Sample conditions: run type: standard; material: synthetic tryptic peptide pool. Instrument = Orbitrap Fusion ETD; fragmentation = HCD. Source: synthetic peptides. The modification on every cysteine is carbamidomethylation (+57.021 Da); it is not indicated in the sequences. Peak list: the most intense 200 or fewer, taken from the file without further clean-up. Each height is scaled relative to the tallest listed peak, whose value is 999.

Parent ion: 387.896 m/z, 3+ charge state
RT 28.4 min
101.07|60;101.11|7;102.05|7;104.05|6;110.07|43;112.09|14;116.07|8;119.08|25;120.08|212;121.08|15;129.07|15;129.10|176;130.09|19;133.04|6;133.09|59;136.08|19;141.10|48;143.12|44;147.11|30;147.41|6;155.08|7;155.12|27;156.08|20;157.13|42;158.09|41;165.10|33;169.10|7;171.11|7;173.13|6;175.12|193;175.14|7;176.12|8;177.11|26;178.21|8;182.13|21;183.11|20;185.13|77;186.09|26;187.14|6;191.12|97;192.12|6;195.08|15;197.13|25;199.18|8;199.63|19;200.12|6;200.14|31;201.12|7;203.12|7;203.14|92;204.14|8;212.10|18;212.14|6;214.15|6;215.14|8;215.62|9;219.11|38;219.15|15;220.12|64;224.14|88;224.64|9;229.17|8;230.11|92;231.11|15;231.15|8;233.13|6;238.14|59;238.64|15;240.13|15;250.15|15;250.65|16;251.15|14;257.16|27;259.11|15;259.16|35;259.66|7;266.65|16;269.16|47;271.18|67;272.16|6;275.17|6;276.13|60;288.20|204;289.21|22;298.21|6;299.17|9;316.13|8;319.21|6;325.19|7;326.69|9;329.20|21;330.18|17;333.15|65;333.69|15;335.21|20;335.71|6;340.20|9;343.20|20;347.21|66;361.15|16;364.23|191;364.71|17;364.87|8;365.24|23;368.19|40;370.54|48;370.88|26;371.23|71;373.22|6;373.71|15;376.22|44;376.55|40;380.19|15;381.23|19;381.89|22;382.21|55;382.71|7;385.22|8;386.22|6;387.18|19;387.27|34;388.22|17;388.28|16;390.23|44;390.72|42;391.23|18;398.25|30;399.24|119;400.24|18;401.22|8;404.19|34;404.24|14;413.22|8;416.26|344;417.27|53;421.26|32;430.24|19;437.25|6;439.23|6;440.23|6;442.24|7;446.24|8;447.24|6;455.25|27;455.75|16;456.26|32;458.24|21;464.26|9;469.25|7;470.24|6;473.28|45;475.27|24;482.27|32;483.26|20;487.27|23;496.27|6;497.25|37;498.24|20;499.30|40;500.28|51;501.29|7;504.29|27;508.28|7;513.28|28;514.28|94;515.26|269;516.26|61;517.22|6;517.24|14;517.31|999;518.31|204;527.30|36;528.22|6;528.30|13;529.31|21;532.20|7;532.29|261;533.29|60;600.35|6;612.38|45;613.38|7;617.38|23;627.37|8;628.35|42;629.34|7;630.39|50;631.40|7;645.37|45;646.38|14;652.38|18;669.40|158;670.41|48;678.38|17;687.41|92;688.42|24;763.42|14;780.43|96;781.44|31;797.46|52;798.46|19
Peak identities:
immonium Q: 101.07
a1: 101.11
immonium R-NH3: 112.09
immonium F: 120.08
immonium F isotope: 121.08
internal-GL-CO: 143.12
y1-NH3: 158.09
b3-H2O^2+: 165.10
internal-GL: 171.11
y1: 175.12
y1 isotope: 176.12
b2-H2O: 182.13
b2-NH3: 183.11
internal-QG: 186.09
internal-LT-CO: 187.14
internal-AF-CO: 191.12
internal-AF-CO isotope: 192.12
internal-LT-H2O: 197.13
y3-NH3^2+: 200.12
b2: 200.14
internal-TQ-H2O: 212.10
internal-LT: 215.14
internal-AF: 219.11
internal-TQ: 230.11
internal-TQ isotope: 231.11
b4^2+: 238.14
b4^2+ isotope: 238.64
y4-H2O^2+: 250.15
y4-NH3^2+: 250.65
y4^2+: 259.16
y4^2+ isotope: 259.66
b5^2+: 266.65
y2-NH3: 271.18
internal-GLT: 272.16
internal-FQ: 276.13
y2: 288.20
y2 isotope: 289.21
internal-QGL: 299.17
a3: 319.21
internal-LTQ-H2O: 325.19
b3-H2O: 329.20
b3-NH3: 330.18
internal-FQG: 333.15
y6-H2O^2+: 335.21
y6-H2O^2+ isotope: 335.71
internal-LTQ: 343.20
b3: 347.21
b7-H2O^2+: 364.71
b7^2+: 373.71
precursor-H2O^3+: 381.89
y3-H2O: 398.25
y3-NH3: 399.24
y3-NH3 isotope: 400.24
internal-AFQG: 404.19
y3: 416.26
y3 isotope: 417.27
internal-FQGL: 446.24
b4-NH3: 458.24
b4: 475.27
y4-H2O: 499.30
y4-NH3: 500.28
y4-NH3 isotope: 501.29
a5: 504.29
b5-H2O: 514.28
b5-NH3: 515.26
b5-NH3 isotope: 516.26
y4: 517.31
y4 isotope: 518.31
b5: 532.29
b5 isotope: 533.29
y5-H2O: 612.38
y5-H2O isotope: 613.38
a6: 617.38
b6-H2O: 627.37
b6-NH3: 628.35
b6-NH3 isotope: 629.34
y5: 630.39
y5 isotope: 631.40
b6: 645.37
b6 isotope: 646.38
y6-H2O: 669.40
y6-H2O isotope: 670.41
y6: 687.41
y6 isotope: 688.42
y7-H2O: 797.46
y7-H2O isotope: 798.46
Candidate: KAFQGLTQLR
How sure: 99%
Next best: none in contention
Elemental formula: C52H88N16O14 | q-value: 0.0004 | Observed mass: 1160.666 Da | Residues whose order the peaks leave open: K1-A2